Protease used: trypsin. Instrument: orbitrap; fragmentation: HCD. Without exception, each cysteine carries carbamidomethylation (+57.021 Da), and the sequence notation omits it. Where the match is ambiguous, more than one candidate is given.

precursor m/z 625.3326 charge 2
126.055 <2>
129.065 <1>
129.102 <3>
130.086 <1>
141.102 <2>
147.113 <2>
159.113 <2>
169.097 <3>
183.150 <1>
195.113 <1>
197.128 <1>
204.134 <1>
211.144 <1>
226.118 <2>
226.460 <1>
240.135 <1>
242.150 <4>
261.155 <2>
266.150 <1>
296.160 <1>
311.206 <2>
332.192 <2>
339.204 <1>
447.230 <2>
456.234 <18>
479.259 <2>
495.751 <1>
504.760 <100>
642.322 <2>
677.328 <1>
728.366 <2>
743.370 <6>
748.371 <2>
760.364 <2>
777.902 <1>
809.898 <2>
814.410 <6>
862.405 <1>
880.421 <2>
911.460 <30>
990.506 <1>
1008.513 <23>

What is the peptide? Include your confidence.
AGLPPATYFAGGK (99%)

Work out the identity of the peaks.
147.113 y1, 204.134 y2, 261.155 y3, 332.192 y4, 479.259 y5, 642.322 y6, 743.370 y7, 814.410 y8, 911.460 y9, 456.234 y9^2+, 1008.513 y10, 504.760 y10^2+, 129.065 b2, 242.150 b3, 339.204 b4, 129.102 y1-H2O, 130.086 y1-NH3, 447.230 y9-H2O^2+, 990.506 y10-H2O, 495.751 y10-H2O^2+, 311.206 a4, 141.102 int PA-CO, 169.097 int PA, 183.150 int LP-CO, 195.113 int PP, 211.144 int LP, 266.150 int PPA, 677.328 int PPATYF